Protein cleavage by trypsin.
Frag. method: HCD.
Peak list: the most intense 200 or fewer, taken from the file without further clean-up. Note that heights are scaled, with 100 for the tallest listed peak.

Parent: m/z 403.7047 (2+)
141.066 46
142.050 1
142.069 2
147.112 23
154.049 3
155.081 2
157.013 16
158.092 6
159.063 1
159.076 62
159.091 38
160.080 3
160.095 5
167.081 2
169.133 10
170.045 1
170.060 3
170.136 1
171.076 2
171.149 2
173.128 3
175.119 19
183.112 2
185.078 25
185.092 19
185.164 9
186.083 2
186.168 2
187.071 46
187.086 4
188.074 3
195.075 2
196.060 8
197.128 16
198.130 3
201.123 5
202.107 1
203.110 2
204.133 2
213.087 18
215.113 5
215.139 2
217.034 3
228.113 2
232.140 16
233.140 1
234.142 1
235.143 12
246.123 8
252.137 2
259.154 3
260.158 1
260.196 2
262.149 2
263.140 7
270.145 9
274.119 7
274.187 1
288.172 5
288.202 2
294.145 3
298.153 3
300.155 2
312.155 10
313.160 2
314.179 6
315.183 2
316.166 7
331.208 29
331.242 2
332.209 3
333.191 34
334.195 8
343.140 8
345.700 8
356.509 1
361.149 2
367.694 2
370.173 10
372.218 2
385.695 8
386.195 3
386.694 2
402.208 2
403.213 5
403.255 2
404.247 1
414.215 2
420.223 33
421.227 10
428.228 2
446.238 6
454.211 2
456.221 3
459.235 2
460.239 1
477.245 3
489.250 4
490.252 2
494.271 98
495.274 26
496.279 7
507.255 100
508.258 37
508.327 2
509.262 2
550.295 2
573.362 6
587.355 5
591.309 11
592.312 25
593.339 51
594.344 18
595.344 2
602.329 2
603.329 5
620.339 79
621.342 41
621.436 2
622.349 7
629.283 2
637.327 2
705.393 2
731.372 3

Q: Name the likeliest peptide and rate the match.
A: GEISSWK (confident)

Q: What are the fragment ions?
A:
y1	147.112
y2	333.191
y3	420.223
y4	507.255
y5	620.339
b2	187.071
b3	300.155
y2-H2O	315.183
y2-NH3	316.166
y4-H2O	489.250
y5-H2O	602.329
y6-H2O	731.372
a2	159.076
int. IS-CO	173.128
int. IS-H2O	183.112
int. IS	201.123
int. SW-CO	246.123
int. SW	274.119
int. SSW-H2O	343.140
int. SSW	361.149
imm. W	159.091
a2 13C	160.080
imm. W 13C	160.095
b2 13C	188.074
y2 13C	334.195
y3 13C	421.227
y4-H2O 13C	490.252
y4 13C	508.258
y4 13C2	509.262
y5 13C	621.342
y5 13C2	622.349

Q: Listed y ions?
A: y1, y2, y3, y4 and y5.

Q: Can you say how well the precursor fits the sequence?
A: The mass error is -2.7 ppm, as the calculated m/z is 403.7058.

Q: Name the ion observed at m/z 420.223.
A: m/z 420.223 corresponds to y3, i.e. the last 3 residues (SWK), charge 1+.